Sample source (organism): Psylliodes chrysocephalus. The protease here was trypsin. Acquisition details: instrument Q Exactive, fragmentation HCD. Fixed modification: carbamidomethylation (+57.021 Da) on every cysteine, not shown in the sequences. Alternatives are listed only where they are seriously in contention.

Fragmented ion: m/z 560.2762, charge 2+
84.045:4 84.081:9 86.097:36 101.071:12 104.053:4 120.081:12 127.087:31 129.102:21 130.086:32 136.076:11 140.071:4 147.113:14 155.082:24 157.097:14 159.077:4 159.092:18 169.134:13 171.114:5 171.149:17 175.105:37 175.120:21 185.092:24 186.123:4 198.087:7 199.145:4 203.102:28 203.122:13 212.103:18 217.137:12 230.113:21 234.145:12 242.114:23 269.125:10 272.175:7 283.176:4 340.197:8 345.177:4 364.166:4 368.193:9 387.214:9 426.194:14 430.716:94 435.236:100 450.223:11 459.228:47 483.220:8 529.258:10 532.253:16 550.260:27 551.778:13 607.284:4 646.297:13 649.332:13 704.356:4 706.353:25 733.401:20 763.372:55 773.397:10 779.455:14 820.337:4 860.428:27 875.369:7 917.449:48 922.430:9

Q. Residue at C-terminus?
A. R = arginine.

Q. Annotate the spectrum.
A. 127.087 internal GP-CO, 129.102 internal GV-CO, 136.076 imm(Y), 155.082 internal GP, 157.097 internal GV, 159.077 internal TG, 175.120 y1, 185.092 b2-H2O, 203.102 b2, 212.103 internal GPG, 242.114 b3-H2O, 269.125 internal GPGG, 430.716 y8 2+, 435.236 y3, 450.223 y9-H2O 2+, 459.228 y9 2+, 532.253 y4-H2O, 550.260 y4, 649.332 y5, 706.353 y6, 763.372 y7, 860.428 y8, 917.449 y9

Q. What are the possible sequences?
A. TTGPGGVDPYR [near certain]

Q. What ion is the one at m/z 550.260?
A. m/z 550.260 is due to y4, that is, the last 4 residues (DPYR), charge 1+.

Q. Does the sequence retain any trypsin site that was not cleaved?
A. Count: 0.